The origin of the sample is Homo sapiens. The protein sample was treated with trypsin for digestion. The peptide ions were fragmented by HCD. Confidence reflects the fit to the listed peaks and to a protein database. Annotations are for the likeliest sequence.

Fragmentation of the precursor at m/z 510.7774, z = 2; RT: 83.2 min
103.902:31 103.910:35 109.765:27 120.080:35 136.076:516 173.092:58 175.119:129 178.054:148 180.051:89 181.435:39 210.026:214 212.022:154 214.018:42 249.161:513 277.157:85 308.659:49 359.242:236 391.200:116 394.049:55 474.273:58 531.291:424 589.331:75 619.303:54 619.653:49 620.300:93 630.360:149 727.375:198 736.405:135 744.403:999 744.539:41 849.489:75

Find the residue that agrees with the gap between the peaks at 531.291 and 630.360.
Observed difference: 99.069. Matching residue: valine (V). Residue mass: 99.068.

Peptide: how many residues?
It contains 9 residues.

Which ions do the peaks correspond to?
mz,ion
136.076,imm. Y
175.119,y1
249.161,a2
277.157,b2
359.242,y3
391.200,b3
474.273,y4
531.291,y5
630.360,y6
727.375,y7-NH3
744.403,y7

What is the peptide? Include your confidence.
YINVGDLAR (99%)

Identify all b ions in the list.
b2 and b3.